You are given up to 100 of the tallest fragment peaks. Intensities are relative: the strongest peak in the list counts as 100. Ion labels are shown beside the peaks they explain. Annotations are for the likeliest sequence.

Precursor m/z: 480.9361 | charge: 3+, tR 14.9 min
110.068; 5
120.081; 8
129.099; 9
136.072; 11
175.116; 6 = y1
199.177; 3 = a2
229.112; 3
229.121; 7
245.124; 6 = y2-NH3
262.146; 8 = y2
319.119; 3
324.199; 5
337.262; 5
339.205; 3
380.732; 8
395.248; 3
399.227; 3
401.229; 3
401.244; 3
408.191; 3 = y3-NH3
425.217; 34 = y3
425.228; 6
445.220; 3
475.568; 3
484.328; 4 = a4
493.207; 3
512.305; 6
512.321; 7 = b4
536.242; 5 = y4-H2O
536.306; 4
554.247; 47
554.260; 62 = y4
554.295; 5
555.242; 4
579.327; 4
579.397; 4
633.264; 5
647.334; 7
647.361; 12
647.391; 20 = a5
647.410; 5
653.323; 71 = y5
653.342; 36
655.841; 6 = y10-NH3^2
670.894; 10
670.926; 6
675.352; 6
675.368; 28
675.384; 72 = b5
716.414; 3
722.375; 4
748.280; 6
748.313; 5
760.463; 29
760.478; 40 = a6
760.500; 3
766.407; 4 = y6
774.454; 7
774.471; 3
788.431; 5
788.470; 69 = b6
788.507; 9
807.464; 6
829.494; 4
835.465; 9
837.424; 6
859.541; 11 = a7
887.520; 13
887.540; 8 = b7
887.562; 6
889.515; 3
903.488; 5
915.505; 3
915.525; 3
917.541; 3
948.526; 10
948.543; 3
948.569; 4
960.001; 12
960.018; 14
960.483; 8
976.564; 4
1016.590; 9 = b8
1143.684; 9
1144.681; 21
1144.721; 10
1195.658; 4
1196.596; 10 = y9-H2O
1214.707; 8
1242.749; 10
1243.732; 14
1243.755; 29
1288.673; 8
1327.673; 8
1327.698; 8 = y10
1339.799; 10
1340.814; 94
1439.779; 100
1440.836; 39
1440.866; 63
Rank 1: LIREYIVEYSR, 0.99
Mods: none
Explained intensity: 34%
Bond coverage: 8 of 10
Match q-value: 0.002
Protein match: Sortilin-related receptor (SORL1, Q92673)
Position in protein: 1682-1692
Residues the ladder does not order: I2-E4

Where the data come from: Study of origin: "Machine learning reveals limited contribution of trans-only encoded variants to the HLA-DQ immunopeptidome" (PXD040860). Biological source: Homo sapiens. Conditions of this sample: run type: fraction series; strain: IHW09061; material: HLA-homozygous B lymphoblastoid cells; medium: RPMI with 15% fetal bovine serum and sodium pyruvate; extract: HLA-DQ-bound peptides (SPVL3 antibody affinity eluate); fraction: RP-HPLC fraction 21. Proteolytic digestion was not part of the sample preparation. The mass spectrometer used for acquisition was TripleTOF 5600.